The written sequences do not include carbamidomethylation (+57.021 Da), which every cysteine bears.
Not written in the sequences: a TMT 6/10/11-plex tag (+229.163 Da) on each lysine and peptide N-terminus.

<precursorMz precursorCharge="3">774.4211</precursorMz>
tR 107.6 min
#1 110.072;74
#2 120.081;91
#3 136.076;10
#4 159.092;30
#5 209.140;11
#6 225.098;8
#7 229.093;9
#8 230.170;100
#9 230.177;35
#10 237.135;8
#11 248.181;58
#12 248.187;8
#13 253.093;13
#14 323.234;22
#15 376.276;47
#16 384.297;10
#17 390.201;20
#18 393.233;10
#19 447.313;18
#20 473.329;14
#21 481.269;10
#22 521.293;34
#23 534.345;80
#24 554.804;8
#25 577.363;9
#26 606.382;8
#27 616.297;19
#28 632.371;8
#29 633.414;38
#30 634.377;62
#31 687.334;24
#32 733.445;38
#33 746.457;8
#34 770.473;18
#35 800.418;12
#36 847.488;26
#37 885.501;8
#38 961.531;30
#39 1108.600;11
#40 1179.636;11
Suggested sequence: YGALVNNFAAWDHVSAK
Posterior probability: 0.99
PTMs: only the fixed ones
Elemental formula: C102[13C]8H163N25[15N]2O28
Precursor mass error: +1.9 ppm
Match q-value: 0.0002
Stretches of unproven order: G2-A3, A10-W11
Annotation: y1 (376.276) | y2 (447.313) | y3 (534.345) | y4 (633.414) | y5 (770.473) | y6 (885.501) | b1 (393.233) | b3 (521.293) | b4 (634.377) | b5 (733.445) | b6 (847.488) | b7 (961.531) | b8 (1108.600) | b9 (1179.636) | a4 (606.382) | internal HV-CO (209.140) | internal DH-CO (225.098) | internal NN (229.093) | internal HV (237.135) | internal DH (253.093) | H immonium (110.072) | F immonium (120.081) | Y immonium (136.076) | W immonium (159.092) | tag ion (230.170)

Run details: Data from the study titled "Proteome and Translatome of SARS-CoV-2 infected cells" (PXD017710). Derived from Homo sapiens. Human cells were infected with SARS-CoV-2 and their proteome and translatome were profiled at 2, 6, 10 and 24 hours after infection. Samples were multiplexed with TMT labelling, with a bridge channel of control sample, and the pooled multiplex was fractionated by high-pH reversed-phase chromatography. Experimental condition: run type: fraction series; material: cells; fraction: 8. For digestion, trypsin was used. Precursors were fragmented using HCD; instrument: Q Exactive HF.